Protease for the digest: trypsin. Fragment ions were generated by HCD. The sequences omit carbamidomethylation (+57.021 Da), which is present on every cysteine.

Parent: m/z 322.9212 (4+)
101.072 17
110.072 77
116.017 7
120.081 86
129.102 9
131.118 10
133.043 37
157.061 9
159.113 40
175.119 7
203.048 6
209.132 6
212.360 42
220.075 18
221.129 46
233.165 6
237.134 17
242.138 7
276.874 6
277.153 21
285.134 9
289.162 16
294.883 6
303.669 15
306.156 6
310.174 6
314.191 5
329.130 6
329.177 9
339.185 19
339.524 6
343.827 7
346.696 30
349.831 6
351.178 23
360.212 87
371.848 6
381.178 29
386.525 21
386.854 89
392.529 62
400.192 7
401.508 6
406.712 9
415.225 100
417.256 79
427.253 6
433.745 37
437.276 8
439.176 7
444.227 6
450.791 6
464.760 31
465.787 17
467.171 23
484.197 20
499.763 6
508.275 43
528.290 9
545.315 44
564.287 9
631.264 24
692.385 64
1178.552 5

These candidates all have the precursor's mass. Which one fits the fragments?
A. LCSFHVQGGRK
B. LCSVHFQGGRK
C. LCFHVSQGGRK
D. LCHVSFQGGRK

Answer: B, LCSVHFQGGRK. Count the b and y ions that match: 8 for A, 12 for B, 6 for C and 8 for D.

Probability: 99%
Peaks accounted for: y4 at 417.256 | y4 2+ at 209.132 | y5 at 545.315 | y6 at 692.385 | y6 2+ at 346.696 | y7 2+ at 415.225 | y7 3+ at 277.153 | y8 2+ at 464.760 | y8 3+ at 310.174 | y9 2+ at 508.275 | y9 3+ at 339.185 | y10 3+ at 392.529 | y1-H2O at 129.102 | y5-NH3 at 528.290 | y7-NH3 2+ at 406.712 | y9-NH3 2+ at 499.763 | internal-VH at 237.134 | internal-HF at 285.134 | internal-CSVH at 484.197 | immonium Q at 101.072 | immonium H at 110.072 | immonium F at 120.081 | immonium C(cam) at 133.043